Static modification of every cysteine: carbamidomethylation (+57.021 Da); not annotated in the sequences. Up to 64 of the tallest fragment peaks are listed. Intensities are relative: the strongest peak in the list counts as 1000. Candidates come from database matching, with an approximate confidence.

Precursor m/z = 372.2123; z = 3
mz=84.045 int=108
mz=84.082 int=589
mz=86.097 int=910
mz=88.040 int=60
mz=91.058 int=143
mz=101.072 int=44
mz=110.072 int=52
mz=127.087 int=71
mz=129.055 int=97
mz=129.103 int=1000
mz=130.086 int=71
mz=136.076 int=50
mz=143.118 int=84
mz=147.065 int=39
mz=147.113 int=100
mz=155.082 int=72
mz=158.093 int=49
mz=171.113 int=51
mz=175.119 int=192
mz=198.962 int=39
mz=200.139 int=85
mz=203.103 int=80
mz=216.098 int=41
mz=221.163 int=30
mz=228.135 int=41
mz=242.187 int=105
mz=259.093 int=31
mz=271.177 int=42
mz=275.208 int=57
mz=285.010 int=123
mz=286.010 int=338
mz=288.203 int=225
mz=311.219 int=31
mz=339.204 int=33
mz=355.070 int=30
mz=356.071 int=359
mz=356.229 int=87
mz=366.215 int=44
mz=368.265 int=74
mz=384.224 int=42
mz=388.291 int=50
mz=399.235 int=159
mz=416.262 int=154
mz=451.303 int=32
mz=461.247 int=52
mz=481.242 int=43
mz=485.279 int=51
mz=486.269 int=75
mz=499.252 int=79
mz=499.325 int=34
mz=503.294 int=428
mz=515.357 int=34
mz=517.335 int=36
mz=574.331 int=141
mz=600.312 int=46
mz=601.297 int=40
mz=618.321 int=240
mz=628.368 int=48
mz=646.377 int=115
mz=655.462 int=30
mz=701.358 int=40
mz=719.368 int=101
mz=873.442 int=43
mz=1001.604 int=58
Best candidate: LKGPTDSQIR
Estimated confidence: 99%
Modified residues: none
Formula: C47H83N15O16
Calculated mass: 1113.6142 Da
Precursor mass error: +0.8 ppm
Matched intensity: 48%
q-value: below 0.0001
From protein: Basic membrane protein (tpn39b, A0A0B7GTT8)
Measured neutral mass: 1113.615 Da
Residues the ladder does not order: L1-K2, G3-P4
Assigned peaks:
ion	m/z
imm Q-NH3	84.045
imm K-NH3	84.082
imm L/I	86.097
imm D	88.040
imm Q	101.072
y1-NH3	158.093
y1	175.119
b2	242.187
y2-NH3	271.177
y2	288.203
internal KGPT	384.224
y3-NH3	399.235
y3	416.262
y4-H2O	485.279
y4-NH3	486.269
y4	503.294
y5-H2O	600.312
y5-NH3	601.297
y5	618.321
y6-H2O	701.358
y6	719.368
y8	873.442
Probable co-eluting peptide: LKNIEELKK/3 at m/z 372.23, with y1 147.113, y2 275.208, b3 356.229, y3 388.291, y4 517.335, y5 646.377, y8 1001.604

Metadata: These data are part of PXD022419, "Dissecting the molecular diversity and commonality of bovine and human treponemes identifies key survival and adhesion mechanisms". Experimental condition: organism: Treponema phagedenis; material: cell pellet. Cleaved with trypsin. The experiment used Q Exactive as its mass spectrometer.